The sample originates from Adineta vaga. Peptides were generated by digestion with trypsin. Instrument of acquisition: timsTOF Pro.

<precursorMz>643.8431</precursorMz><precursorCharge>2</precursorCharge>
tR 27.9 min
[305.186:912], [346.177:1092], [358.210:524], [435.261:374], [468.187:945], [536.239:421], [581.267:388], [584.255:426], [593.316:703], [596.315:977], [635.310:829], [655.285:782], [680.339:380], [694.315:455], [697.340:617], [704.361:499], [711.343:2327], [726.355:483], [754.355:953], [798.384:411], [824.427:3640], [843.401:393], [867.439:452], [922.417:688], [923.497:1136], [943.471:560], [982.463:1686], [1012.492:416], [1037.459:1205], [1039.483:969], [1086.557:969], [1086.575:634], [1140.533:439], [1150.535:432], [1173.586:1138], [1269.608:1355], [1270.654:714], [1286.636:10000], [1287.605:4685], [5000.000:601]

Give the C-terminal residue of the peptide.
Residue: lysine (K).

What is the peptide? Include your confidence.
LSYVIDTHNPK
Match probability: 99%

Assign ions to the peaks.
346.18 b3-18, 358.21 y3, 468.19 internal-DTHN, 596.32 y5, 694.32 y6-17, 711.34 y6, 824.43 y7, 923.50 y8, 1086.56 y9, 1173.59 y10

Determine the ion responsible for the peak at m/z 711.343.
At m/z 711.343 the ion is y6, which denotes the last 6 residues (DTHNPK), charge 1+.

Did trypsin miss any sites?
Zero.